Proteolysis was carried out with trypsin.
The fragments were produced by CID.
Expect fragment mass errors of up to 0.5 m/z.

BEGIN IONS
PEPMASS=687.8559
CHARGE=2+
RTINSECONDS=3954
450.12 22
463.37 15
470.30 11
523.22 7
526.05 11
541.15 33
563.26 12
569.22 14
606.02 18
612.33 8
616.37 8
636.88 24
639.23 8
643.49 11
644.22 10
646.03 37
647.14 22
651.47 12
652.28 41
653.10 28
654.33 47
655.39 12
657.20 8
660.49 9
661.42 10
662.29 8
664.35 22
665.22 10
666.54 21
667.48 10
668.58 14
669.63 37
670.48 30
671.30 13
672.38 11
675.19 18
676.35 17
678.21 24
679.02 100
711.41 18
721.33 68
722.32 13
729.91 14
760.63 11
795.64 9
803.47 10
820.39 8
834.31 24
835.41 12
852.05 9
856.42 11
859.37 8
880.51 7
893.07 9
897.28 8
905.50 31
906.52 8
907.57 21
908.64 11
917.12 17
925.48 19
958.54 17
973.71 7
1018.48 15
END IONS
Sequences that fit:
1. DGALLAIGTLC(+57.02)DR (0.99)
Mods: carbamidomethylation on C11
Monoisotopic mass: 1373.6973 Da
Precursor mass error: -0.0 ppm
Backbone bonds with an ion: 7 of 12
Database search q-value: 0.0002
Fragment assignments: 679.02 prec-H2O^2; 721.33 y6; 654.33 b7; 541.15 b6; 905.50 y8; 834.31 y7; 450.12 y3; 664.35 y5; 907.57 b10-H2O; 925.48 b10; 711.41 b8; 1018.48 y9; 722.32 y6 iso1; 563.26 y4; 655.39 b7 iso1; 835.41 y7 iso1; 908.64 b10-H2O iso1; 470.30 b5; 665.22 y5 iso1; 906.52 y8 iso1; 523.22 b6-H2O